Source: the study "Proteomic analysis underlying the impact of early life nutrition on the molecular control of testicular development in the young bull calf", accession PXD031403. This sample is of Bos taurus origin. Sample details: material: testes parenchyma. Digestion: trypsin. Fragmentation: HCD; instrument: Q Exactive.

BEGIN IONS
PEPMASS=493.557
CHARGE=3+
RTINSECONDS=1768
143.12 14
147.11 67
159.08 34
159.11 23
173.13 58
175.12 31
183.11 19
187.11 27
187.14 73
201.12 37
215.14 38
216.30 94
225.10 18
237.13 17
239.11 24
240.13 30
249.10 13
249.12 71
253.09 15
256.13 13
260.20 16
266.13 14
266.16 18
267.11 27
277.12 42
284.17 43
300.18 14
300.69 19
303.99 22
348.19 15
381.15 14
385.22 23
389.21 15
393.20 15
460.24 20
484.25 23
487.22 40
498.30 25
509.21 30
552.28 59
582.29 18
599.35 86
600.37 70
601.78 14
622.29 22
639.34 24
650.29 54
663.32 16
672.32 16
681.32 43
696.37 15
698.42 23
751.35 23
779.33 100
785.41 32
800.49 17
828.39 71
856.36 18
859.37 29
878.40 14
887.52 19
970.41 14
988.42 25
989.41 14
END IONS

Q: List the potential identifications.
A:
  FETLESC(cam)QEAHK, near certain, 99%

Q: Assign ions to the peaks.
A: {"y1": 147.11, "y2": 284.17, "y7": 859.37, "y8": 988.42, "y10++": 601.78, "b2": 277.12, "y2-H2O": 266.16, "y8-H2O": 970.41, "a2": 249.12}
Looks chimeric with: NRESYEVTLTHK/3 at m/z 492.92, with y3 385.22, b4 487.22, y4 498.30, y5 599.35, b5 650.29, y6 698.42, b6 779.33, b7 878.40